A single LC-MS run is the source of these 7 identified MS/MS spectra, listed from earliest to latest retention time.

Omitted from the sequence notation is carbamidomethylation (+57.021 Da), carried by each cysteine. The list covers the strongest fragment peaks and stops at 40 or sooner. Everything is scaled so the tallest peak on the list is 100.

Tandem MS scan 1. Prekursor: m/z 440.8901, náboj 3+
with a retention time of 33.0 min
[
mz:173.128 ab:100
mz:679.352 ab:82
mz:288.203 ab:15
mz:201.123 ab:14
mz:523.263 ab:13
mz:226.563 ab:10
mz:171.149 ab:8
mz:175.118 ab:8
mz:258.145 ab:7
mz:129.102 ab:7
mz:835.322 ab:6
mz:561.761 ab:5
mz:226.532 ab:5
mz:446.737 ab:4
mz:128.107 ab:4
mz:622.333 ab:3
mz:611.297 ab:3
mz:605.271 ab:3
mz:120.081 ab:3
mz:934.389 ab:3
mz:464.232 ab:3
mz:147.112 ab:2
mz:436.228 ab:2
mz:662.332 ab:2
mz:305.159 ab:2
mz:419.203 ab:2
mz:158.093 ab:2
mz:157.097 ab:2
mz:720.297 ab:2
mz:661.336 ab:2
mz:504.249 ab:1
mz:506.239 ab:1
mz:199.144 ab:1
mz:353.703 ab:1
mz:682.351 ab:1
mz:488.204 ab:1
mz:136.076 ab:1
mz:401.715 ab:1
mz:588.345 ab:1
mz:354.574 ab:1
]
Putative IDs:
#1 VVDDGEFRDIR	99%
Matched intensity: 15%
Cleavages seen: 7 of 10
Neutral mass: 1319.648 Da
Stretches of unproven order: G5-E6, F7-D9
Fragment matches:
mz,ion
175.118,y1 +R
288.203,y2 +I
353.703,y5²⁺ +FRD
446.737,y7²⁺ +GE
504.249,y8²⁺ +D
561.761,y9²⁺ +D
611.297,y10²⁺ +V
199.144,b2 +VV
158.093,y1-NH3
171.149,a2
120.081,immonium F
Probably co-isolated: SIGVSNFR (2+), giving b2 201.123, b3 258.145, y3 436.228, y4 523.263, y5 622.333, y6 679.352

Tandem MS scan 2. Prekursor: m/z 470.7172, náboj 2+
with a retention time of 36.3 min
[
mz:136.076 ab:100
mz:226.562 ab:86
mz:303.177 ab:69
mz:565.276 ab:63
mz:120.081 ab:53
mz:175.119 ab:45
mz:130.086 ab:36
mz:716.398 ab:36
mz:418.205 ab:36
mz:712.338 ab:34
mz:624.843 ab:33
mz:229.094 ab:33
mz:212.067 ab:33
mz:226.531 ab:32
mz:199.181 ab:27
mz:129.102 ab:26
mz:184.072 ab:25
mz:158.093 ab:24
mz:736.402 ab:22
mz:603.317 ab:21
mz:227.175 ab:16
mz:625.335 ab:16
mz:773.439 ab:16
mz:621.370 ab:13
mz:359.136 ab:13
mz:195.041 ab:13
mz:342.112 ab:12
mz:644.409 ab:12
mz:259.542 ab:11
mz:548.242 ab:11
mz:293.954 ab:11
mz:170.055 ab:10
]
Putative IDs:
#1 NNFFDGAR	99%
Matched intensity: 42%
Cleavages seen: 5 of 7
Neutral mass: 939.420 Da
Stretches of unproven order: G6-A7
Fragment matches:
mz,ion
175.119,y1 +R
303.177,y3 +GA
418.205,y4 +D
565.276,y5 +F
712.338,y6 +F
229.094,b2 +NN
158.093,y1-NH3
548.242,y5-NH3
212.067,b2-NH3
359.136,b3-NH3
120.081,immonium F

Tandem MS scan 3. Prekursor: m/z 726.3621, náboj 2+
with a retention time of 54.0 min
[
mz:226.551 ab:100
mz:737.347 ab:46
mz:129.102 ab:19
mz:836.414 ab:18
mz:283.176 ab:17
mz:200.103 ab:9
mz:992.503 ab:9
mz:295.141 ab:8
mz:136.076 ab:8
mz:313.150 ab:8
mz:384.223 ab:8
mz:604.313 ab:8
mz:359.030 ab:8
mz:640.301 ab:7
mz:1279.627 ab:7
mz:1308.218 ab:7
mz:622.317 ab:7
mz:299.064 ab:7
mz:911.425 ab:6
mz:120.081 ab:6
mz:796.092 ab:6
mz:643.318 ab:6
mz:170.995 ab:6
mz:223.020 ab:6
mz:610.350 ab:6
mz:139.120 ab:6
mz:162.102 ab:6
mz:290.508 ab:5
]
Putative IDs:
#1 GGPTFGVVPGKTGYD	90%
Matched intensity: 38%
Cleavages seen: 4 of 14
Neutral mass: 1450.710 Da
Stretches of unproven order: G1-T4, G6-V7, P9-D15
Fragment matches:
mz,ion
737.347,y7
836.414,y8 +V
992.503,y10 +GV
313.150,b4
295.141,b4-H2O
283.176,internal PGK
384.223,internal PGKT
604.313,internal PGKTGY
120.081,immonium F
136.076,immonium Y

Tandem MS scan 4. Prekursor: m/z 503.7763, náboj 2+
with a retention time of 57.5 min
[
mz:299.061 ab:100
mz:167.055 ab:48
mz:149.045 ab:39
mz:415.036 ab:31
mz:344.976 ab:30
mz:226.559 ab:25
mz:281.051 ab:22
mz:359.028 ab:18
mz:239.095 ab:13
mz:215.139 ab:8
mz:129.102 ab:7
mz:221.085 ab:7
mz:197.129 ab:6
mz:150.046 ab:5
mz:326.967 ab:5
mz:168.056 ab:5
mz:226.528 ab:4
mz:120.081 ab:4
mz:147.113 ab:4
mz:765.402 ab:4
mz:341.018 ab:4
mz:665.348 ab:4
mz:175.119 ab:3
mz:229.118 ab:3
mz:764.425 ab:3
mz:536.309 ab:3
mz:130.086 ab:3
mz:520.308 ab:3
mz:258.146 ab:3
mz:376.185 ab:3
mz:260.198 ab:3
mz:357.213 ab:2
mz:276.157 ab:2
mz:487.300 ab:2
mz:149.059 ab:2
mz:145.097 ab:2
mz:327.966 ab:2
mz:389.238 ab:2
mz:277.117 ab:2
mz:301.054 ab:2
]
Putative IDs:
#1 ELVEFIEK	90%
Matched intensity: 10%
Cleavages seen: 6 of 7
Neutral mass: 1005.538 Da
Stretches of unproven order: E1-L2
Fragment matches:
mz,ion
147.113,y1 +K
276.157,y2 +E
389.238,y3 +I
536.309,y4 +F
665.348,y5 +E
764.425,y6 +V
129.102,y1-H2O
130.086,y1-NH3
258.146,y2-H2O
215.139,a2
120.081,immonium F

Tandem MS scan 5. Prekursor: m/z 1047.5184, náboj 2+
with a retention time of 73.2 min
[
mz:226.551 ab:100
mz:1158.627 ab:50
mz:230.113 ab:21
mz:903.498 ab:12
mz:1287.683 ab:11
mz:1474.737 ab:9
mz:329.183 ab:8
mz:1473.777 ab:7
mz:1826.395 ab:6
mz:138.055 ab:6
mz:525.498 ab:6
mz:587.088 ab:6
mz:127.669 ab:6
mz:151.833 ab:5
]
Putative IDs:
#1 TQVYEWEPGTPYGAGAIVR	90%
Matched intensity: 43%
Cleavages seen: 6 of 18
Neutral mass: 2093.022 Da
Stretches of unproven order: T1-Q2, Y4-E5, P8-T10, P11-R19
Fragment matches:
mz,ion
903.498,y9
1158.627,y12 +PGT
1287.683,y13 +E
1473.777,y14 +W
230.113,b2 +TQ
329.183,b3 +V

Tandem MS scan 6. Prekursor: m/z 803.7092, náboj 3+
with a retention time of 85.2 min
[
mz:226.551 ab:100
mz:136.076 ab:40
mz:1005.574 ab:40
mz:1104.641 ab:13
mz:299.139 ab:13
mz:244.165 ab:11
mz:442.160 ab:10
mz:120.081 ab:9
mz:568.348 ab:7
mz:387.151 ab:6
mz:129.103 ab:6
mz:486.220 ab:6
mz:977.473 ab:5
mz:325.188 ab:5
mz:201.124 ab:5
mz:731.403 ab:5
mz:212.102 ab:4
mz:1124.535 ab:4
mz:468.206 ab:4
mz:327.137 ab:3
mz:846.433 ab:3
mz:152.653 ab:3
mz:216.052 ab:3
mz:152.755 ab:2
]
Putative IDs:
#1 YYDICDDKVLFMDYPNLPK	90%
Matched intensity: 40%
Cleavages seen: 8 of 18
Neutral mass: 2408.106 Da
Stretches of unproven order: I4-L10, P15-L17, P18-K19
Fragment matches:
mz,ion
244.165,y2 +PK
568.348,y5 +PNL
731.403,y6 +Y
846.433,y7 +D
977.473,y8 +M
1124.535,y9 +F
327.137,b2 +YY
442.160,b3 +D
129.103,y1-H2O
299.139,a2
325.188,internal PNL
120.081,immonium F
136.076,immonium Y

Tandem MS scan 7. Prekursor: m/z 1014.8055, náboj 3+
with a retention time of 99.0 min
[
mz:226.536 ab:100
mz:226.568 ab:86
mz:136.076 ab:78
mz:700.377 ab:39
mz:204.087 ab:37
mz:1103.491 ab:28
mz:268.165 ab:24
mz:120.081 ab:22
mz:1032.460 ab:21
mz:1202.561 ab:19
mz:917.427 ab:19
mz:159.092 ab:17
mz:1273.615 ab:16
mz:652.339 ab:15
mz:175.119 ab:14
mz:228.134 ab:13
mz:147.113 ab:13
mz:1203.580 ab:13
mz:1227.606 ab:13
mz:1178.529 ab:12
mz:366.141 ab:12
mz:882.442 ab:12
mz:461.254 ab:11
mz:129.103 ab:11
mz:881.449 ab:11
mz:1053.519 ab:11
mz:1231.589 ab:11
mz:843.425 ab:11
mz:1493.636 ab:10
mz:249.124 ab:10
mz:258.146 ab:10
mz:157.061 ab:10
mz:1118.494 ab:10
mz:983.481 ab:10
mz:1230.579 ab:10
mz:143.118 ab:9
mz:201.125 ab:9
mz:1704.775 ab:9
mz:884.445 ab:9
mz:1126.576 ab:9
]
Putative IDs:
#1 EWPSEFLTSDLMGYLAVADGCPAAWQK	90%
Matched intensity: 40%
Cleavages seen: 10 of 26
Neutral mass: 3041.395 Da
Stretches of unproven order: E1-S9, D10-G13, Y14-L15, G20-C21, P22-A24, W25-Q26
Fragment matches:
mz,ion
147.113,y1 +K
461.254,y3 +WQ
700.377,y6 +PAA
917.427,y8 +GC
1032.460,y9 +D
1103.491,y10 +A
1202.561,y11 +V
1273.615,y12 +A
983.481,y18²⁺
1493.636,b13
129.103,y1-H2O
258.146,y2-NH3
120.081,immonium F
136.076,immonium Y
159.092,immonium W

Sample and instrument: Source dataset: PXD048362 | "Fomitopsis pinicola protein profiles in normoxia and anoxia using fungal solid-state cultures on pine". Organism of origin: Fomitopsis pinicola. Proteins run briefly into SDS-PAGE, excised as a single band, trypsin digested; peptides analysed by LC-MS/MS on an Orbitrap (Q-Exactive HF / Exploris 480). Enzyme: trypsin. Spectra from Orbitrap Exploris 480.